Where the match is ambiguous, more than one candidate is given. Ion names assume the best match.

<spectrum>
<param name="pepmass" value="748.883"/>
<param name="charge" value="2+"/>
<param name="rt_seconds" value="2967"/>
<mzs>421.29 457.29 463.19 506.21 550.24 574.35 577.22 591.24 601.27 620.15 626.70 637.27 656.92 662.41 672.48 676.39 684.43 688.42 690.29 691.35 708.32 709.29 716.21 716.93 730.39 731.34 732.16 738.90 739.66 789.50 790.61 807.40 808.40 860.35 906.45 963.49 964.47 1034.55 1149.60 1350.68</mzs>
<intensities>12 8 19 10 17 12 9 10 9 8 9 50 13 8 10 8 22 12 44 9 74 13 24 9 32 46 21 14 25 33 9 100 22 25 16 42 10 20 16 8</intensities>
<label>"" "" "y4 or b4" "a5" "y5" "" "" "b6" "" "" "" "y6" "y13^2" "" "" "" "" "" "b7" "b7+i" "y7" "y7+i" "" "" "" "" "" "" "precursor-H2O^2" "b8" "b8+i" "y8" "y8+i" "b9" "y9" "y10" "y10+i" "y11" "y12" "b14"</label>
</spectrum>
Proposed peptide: IAYDAGVVASSSQTK
Confidence in the match: 99%
Modifications: none | Theoretical neutral mass: 1495.7518 Da | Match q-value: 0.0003 | From protein: Molybdate transport system substrate-binding protein (HNR31_002392, A0A7V9Z7Q8) | Measured neutral mass: 1495.751 Da | Order not fixed by the main ion series: I1-A2, S11-T14

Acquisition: The sample was prepared from Thermaerobacillus caldiproteolyticus. Protease used: trypsin. Spectra from LTQ Orbitrap Elite, fragmentation method CID. MS2 resolution: low (0.5 m/z tolerance).